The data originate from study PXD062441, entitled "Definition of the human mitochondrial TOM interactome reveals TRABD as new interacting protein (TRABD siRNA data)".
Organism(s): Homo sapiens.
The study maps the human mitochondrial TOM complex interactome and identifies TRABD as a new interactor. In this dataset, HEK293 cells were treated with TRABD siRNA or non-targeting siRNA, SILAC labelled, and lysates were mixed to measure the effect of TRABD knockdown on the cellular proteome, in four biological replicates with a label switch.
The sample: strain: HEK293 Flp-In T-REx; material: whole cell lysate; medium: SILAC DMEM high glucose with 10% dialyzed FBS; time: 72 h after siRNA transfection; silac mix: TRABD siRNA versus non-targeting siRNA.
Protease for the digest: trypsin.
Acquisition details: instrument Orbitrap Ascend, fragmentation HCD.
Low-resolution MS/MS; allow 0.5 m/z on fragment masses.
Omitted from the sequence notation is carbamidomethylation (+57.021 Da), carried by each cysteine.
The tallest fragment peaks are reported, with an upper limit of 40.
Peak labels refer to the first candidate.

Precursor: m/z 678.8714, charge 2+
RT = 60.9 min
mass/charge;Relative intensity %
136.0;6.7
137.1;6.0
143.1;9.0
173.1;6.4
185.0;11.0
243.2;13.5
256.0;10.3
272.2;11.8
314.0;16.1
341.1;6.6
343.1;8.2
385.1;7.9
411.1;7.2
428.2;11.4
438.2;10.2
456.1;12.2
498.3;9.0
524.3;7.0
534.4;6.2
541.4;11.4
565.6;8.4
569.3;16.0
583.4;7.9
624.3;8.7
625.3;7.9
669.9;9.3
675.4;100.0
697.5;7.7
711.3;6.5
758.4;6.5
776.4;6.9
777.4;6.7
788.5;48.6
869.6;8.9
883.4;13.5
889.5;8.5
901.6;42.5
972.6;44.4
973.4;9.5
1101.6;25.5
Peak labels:
m/z 675.4: y5
m/z 788.5: y6 +L
m/z 901.6: y7 +L
m/z 972.6: y8 +A
m/z 1101.6: y9 +E
m/z 143.1: b2 +AA
m/z 385.1: b4 +LE
m/z 456.1: b5 +A
m/z 569.3: b6 +L
m/z 438.2: b5-H2O
m/z 428.2: a5
m/z 541.4: a6
m/z 669.9: precursor-H2O^2+
m/z 136.0: immonium Y
m/z 973.4: y8 iso1
Candidate: AALEALLPYTER[+10.0083] [99%]
Mods: a heavy SILAC label on R12
Formula: C55[13C]6H99N11[15N]4O19
Monoisotopic mass: 1355.7324 Da
Error: -3.1 ppm
Explained intensity: 63%
Bonds covered: 6 of 11
From protein: Transducin beta-like protein 3 (TBL3, Q12788)
Measured neutral mass: 1355.728 Da
Order not fixed by the main ion series: P8-R12